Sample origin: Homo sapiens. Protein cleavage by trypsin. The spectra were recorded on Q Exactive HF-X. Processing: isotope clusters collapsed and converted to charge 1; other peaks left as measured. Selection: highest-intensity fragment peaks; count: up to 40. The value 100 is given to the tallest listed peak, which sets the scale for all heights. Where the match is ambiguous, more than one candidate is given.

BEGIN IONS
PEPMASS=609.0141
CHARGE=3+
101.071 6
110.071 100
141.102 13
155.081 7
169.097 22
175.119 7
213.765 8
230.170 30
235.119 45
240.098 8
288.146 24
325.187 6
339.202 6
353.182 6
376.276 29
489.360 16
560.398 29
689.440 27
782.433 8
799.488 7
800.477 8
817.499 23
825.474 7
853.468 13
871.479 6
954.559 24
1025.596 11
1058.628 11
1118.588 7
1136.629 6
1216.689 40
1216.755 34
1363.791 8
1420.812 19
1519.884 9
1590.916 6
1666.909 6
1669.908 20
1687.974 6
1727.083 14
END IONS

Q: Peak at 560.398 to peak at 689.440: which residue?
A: Spacing 129.042 -> glutamate (E), residue mass 129.043.

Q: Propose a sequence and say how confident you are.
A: HPAVGPIQAHQEALK[+229.1629]
Conf.: 99%

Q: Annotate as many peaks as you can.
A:
376.28: y1
489.36: y2
560.40: y3
689.44: y4
817.50: y5
954.56: y6
1025.60: y7
1363.79: y10
1420.81: y11
1519.88: y12
1590.92: y13
1687.97: y14
235.12: b2
871.48: b9
799.49: y5-H2O
800.48: y5-NH3
1136.63: y8-NH3
288.15: b3-H2O
782.43: b8-H2O
853.47: b9-H2O
1118.59: b11-H2O
141.10: int. PA-CO
155.08: int. GP
169.10: int. PA
325.19: int. PAVG
339.20: int. PIQ
101.07: immonium Q
110.07: immonium H
230.17: intact tag

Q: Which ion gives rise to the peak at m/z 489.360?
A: The peak at m/z 489.360 is the ion y2, which here means the last 2 residues (LK), charge 1+.

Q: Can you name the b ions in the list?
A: b2 and b9.

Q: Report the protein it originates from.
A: Envoplakin-like protein (EVPLL, A8MZ36), residues 253 to 267 (not unique: other genes encoding it, 1).

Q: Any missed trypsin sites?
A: No missed sites.